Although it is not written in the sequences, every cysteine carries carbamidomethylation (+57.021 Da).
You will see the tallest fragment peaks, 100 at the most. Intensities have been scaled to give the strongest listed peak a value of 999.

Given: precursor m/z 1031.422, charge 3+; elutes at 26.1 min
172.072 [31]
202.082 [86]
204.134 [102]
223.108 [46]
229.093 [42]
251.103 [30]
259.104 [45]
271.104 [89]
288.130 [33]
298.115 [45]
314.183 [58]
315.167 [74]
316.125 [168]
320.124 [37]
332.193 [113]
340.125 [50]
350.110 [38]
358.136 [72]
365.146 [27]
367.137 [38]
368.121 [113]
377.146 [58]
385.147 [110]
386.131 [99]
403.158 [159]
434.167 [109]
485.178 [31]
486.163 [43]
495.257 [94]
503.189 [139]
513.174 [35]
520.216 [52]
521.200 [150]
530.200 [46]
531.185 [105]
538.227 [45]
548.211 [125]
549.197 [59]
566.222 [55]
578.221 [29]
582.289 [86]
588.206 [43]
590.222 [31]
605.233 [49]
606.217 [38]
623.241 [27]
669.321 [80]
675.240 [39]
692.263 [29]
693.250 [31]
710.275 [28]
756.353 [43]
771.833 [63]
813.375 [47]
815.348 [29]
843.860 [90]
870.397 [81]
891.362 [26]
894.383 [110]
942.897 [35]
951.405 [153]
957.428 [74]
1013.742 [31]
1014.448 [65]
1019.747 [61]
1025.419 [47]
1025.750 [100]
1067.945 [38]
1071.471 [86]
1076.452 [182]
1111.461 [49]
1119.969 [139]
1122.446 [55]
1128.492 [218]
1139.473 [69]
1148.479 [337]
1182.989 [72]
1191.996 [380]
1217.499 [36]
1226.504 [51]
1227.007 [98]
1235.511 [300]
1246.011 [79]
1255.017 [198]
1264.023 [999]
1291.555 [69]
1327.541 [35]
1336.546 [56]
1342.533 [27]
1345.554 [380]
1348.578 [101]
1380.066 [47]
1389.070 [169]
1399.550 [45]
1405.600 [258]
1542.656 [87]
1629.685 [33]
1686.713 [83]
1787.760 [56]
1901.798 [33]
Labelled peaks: internal GN = 172.072, b3 = 202.082, y2 = 204.134, internal SY-CO = 223.108, internal GGN = 229.093, internal SY = 251.103, internal GNS = 259.104, a4 = 288.130, b4-H2O = 298.115, y3-H2O = 314.183, y3-NH3 = 315.167, b4 = 316.125, y3 = 332.193, internal NSY = 365.146, b5-H2O = 385.147, b5-NH3 = 386.131, b5 = 403.158, y4 = 495.257, a6 = 538.227, b6-H2O = 548.211, b6-NH3 = 549.197, b6 = 566.222, y5 = 582.289, b7-H2O = 605.233, b7-NH3 = 606.217, b7 = 623.241, y6 = 669.321, b8-H2O = 692.263, b8-NH3 = 693.250, b8 = 710.275, y7 = 756.353, y17++ = 771.833, y8 = 813.375, y18++ = 815.348, y19++ = 843.860, y9 = 870.397, y20++ = 894.383, y21-NH3++ = 942.897, y21++ = 951.405, y10 = 957.428, y11 = 1014.448, parent-H2O+++ = 1025.419, parent-NH3+++ = 1025.750, y23-NH3++ = 1067.945, y12 = 1071.471, y23++ = 1076.452, y13-NH3 = 1111.461, y24++ = 1119.969, y13 = 1128.492, y25-H2O++ = 1139.473, y25++ = 1148.479, y26-H2O++ = 1182.989, y26++ = 1191.996, y27-H2O++ = 1226.504, y27-NH3++ = 1227.007, y27++ = 1235.511, y28-H2O++ = 1255.017, y28++ = 1264.023, y14 = 1291.555, y29-H2O++ = 1336.546, y29++ = 1345.554, y15 = 1348.578, y30-H2O++ = 1380.066, y30++ = 1389.070, y16 = 1405.600, y17 = 1542.656, y18 = 1629.685, y19 = 1686.713, y20 = 1787.760, y21 = 1901.798
Best hit: SGGNSYGSSGSSYNTGSHGGYGGGSGGSSSYQGK
Chance of being right: 0.99
PTMs: none
Elemental formula: C124H178N40O54
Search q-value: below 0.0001
Source protein: Interleukin enhancer-binding factor 3 isoform X1 (Ilf3, A0A9J7FV24)
Species: Cricetulus griseus
Precursor neutral mass: 3091.244 Da
Residues the ladder does not order: S1-G3, S12-Y13, G33-K34

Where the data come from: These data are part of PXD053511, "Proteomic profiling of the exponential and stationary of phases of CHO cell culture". Derived from Cricetulus griseus. A non-antibody-producing CHO-K1GS cell line was grown in shake flasks to compare the proteome of exponential and stationary growth phases. Cells were harvested at 96 h (exponential, n = 4 flasks) and at 168 h (stationary, n = 4 flasks) after seeding. Experimental condition: strain: CHO-K1GS (non-antibody producing); material: cell pellet; medium: CD FortiCHO with 4 mM L-glutamine; treatment: cycloheximide before harvest; dose: 100 µg/ml for 5 min; time: 96 h (exponential phase). Digest: trypsin. How were the spectra acquired? On Orbitrap Eclipse, using HCD.